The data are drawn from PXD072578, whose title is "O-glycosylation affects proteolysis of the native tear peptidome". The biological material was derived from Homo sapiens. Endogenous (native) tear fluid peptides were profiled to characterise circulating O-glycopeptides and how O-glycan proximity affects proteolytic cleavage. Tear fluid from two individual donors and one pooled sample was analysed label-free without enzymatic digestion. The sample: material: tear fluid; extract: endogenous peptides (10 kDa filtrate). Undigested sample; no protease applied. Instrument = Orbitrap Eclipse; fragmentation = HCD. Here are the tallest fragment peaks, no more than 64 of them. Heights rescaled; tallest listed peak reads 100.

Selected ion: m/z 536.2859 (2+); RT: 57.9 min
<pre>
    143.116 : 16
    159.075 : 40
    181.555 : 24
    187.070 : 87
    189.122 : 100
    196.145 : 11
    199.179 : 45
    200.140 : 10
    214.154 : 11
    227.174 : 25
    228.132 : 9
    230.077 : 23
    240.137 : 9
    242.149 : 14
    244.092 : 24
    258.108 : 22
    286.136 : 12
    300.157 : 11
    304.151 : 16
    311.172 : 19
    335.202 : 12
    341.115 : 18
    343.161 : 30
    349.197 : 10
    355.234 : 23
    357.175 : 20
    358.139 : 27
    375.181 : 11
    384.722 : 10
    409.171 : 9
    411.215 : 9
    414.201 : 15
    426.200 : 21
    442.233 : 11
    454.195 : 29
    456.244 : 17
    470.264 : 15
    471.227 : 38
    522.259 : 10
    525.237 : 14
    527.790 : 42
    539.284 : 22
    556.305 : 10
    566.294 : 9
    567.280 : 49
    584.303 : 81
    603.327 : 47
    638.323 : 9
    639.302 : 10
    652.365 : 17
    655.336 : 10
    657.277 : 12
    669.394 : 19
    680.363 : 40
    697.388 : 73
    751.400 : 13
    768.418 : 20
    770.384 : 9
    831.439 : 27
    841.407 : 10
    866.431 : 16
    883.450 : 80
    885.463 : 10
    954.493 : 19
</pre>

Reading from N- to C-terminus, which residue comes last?
Valine, i.e. V.

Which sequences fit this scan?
{"LLQDNIADAV": "near certain"}

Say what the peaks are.
ion	m/z
y2	189.122
y3	304.151
y4	375.181
b2	227.174
b3	355.234
b4	470.264
b5	584.303
b6	697.388
b7	768.418
b8	883.450
b9	954.493
y3-H2O	286.136
y4-H2O	357.175
b5-H2O	566.294
b5-NH3	567.280
b6-NH3	680.363
b7-NH3	751.400
b8-NH3	866.431
a2	199.179
a5	556.305
a6	669.394
AD-CO internal	159.075
AD internal	187.070
NI-CO internal	200.140
LQ-CO internal	214.154
NI internal	228.132
DN internal	230.077
LQ internal	242.149
QD internal	244.092
ADA internal	258.108
IAD internal	300.157
DNI internal	343.161
DNIA internal	414.201

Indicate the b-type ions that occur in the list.
b2, b3, b4, b5, b6, b7, b8 and b9.